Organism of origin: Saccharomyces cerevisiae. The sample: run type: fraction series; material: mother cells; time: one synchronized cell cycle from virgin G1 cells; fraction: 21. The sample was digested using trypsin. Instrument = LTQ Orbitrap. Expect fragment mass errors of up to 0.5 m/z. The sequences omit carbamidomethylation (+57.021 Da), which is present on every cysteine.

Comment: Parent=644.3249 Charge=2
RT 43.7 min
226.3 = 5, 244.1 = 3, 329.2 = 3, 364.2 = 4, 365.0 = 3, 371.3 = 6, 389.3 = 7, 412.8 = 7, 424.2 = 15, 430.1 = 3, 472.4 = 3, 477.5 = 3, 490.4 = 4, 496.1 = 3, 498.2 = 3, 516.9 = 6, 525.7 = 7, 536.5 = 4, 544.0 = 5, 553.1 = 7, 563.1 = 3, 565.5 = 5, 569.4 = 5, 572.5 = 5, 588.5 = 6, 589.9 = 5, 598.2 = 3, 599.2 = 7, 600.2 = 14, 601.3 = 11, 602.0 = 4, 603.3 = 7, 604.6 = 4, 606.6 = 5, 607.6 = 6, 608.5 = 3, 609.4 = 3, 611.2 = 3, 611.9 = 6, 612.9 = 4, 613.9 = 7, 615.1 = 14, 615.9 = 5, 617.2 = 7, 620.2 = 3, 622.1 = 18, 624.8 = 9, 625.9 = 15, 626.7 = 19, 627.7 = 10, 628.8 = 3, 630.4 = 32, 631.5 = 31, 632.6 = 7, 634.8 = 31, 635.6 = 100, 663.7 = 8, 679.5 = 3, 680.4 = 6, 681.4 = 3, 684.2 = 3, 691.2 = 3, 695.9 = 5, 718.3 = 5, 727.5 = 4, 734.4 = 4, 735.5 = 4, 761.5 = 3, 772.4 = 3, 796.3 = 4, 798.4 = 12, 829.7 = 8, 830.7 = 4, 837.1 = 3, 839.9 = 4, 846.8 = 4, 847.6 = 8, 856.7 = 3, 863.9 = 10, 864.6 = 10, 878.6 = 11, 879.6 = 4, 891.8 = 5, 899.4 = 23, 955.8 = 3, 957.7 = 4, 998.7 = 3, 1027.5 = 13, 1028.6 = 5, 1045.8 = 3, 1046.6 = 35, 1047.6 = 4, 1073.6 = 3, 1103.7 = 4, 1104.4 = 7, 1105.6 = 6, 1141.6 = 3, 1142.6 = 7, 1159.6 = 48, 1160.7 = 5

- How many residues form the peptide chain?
  A total of 10 residues.

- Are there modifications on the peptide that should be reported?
  No modifications to list.

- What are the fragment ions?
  [(424.2, "y3"), (798.4, "y6"), (899.4, "y7"), (1046.6, "y8"), (1159.6, "y9"), (389.3, "b3"), (490.4, "b4"), (864.6, "b7"), (1027.5, "b8"), (1142.6, "y9-NH3"), (371.3, "b3-H2O"), (472.4, "b4-H2O"), (635.6, "p-H2O^2"), (1047.6, "y8 isotope"), (1160.7, "y9 isotope")]

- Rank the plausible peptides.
  1. KLFTNMEYNK: 99%

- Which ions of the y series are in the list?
  y3, y6, y7, y8 and y9.